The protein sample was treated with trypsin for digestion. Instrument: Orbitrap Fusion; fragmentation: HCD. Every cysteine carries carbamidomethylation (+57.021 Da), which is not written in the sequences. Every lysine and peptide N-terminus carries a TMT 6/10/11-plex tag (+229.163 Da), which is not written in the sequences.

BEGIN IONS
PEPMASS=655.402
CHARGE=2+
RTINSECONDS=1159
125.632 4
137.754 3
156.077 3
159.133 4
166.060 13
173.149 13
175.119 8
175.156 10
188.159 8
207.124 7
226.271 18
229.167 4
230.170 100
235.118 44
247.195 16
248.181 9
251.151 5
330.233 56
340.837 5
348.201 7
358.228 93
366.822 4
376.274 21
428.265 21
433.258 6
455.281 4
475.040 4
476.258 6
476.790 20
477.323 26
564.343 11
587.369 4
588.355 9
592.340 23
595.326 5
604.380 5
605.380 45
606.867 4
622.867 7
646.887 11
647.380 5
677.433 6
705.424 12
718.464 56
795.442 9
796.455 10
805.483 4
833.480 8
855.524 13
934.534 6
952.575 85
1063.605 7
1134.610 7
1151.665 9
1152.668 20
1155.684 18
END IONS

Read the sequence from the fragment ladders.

The precursor's neutral mass is 1308.789 Da, given m/z 655.402 and charge 2+.

Starting from water plus a proton (19.018), the y series reads from the C-terminus:
y1 376.274: +357.256 = K(+229.16)
y2 477.323: +101.049 = T
y3 605.380: +128.057 = Q
y4 718.464: +113.084 = L/I
y5 855.524: +137.060 = H
y6 952.575: +97.051 = P
Between the last y ion and the whole peptide (MH+): 357.22 = Q with the terminal +229.16

In the b series, reading runs from the N-terminus and begins at a proton (1.007):
b1 358.228: +357.221 = Q with the terminal +229.16
b2 455.281: +97.053 = P
b3 592.340: +137.059 = H
b4 705.424: +113.084 = L/I
b5 833.480: +128.056 = Q
b6 934.534: +101.054 = T
From the last b ion to the whole peptide (MH+, less water): 357.25 = K(+229.16)

Record: peptide QPHLQTK, matched; mass 1308.792 Da, calculated. Telling L from I takes more than these masses.

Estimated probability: 99%
Matched peaks:
376.27 y1
477.32 y2
605.38 y3
718.46 y4
855.52 y5
428.27 y5 2+
952.58 y6
476.79 y6 2+
358.23 b1
455.28 b2
592.34 b3
705.42 b4
833.48 b5
934.53 b6
587.37 y3-H2O
588.36 y3-NH3
330.23 a1
564.34 a3
805.48 a5
646.89 precursor-NH3 2+
207.12 int. PH-CO
235.12 int. PH
251.15 int. HL
348.20 int. PHL
476.26 int. PHLQ
230.17 tag ion